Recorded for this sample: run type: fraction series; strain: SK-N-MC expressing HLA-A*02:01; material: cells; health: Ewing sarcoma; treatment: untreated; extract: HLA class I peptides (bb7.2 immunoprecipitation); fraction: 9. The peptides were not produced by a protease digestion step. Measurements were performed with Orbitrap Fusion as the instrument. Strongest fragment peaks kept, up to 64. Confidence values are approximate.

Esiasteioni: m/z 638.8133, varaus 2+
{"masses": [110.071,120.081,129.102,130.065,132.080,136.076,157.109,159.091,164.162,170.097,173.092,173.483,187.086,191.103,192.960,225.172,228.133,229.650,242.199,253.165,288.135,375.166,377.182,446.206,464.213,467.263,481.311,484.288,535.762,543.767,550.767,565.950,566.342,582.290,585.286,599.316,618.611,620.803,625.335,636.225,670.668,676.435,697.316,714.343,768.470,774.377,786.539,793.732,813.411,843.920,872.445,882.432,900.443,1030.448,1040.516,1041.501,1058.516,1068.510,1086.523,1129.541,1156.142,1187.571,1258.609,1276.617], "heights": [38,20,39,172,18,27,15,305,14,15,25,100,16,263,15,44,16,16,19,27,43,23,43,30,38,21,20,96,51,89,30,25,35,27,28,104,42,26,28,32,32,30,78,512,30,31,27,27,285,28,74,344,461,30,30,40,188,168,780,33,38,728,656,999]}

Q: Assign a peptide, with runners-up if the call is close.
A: RIVDDDVSWTA
Confidence: 0.99

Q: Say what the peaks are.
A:
mz,ion
1276.617,precursor
1086.523,b9
1187.571,b10
714.343,b6
900.443,b8
882.432,b8-H2O
159.091,W immonium
813.411,b7
191.103,y2
1068.510,b9-H2O
599.316,b5
484.288,b4
543.767,b9²⁺
697.316,b6-NH3
872.445,a8
288.135,WT internal
377.182,y3
464.213,y4
446.206,y4-H2O
585.286,b10-H2O²⁺
582.290,b5-NH3
253.165,b2-NH3
173.092,y2-H2O
375.166,SWT internal
467.263,b4-NH3
242.199,a2

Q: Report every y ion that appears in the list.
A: y2, y3 and y4.

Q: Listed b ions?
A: b4, b5, b6, b7, b8, b9 and b10.

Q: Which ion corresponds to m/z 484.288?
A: Assignment for m/z 484.288: b4, i.e. the first 4 residues (RIVD), charge 1+.

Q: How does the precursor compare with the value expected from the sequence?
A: The calculated m/z comes out at 638.8120, for an error of +2.0 ppm.